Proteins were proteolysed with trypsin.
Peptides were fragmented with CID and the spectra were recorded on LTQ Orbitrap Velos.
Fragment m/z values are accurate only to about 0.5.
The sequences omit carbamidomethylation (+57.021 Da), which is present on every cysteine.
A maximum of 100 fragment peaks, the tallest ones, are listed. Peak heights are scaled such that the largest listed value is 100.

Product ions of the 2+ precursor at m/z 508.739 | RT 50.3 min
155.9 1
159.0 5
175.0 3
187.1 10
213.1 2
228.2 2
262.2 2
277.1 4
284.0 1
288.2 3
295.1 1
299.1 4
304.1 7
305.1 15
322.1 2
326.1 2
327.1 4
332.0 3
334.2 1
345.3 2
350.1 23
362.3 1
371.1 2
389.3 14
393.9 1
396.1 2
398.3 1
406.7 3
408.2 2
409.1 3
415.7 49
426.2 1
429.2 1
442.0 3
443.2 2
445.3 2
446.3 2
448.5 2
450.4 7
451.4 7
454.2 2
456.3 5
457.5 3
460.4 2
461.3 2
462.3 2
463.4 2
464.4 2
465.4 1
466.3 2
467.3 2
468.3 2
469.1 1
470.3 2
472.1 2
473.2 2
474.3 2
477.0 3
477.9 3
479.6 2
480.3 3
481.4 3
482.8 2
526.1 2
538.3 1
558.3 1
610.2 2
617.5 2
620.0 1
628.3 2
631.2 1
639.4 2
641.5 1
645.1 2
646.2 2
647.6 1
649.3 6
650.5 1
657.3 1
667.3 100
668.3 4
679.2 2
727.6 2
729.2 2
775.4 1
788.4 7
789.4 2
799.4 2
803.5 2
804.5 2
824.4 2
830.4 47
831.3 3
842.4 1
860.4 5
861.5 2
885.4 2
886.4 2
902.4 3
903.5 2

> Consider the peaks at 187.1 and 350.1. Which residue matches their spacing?
The spacing of 163.0 matches tyrosine (Y), whose residue mass is 163.1.

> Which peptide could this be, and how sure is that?
DAYYDTIR, 0.99

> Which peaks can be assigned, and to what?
{"175.0": "y1", "288.2": "y2", "389.3": "y3", "667.3": "y5", "830.4": "y6", "415.7": "y6 2+", "187.1": "b2", "350.1": "b3", "628.3": "b5", "649.3": "y5-H2O", "332.0": "b3-H2O", "159.0": "a2", "650.5": "y5-H2O M+1", "668.3": "y5 M+1", "831.3": "y6 M+1"}

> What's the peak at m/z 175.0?
The ion y1 gives the peak at m/z 175.0; it corresponds to the last residue (R), charge 1+.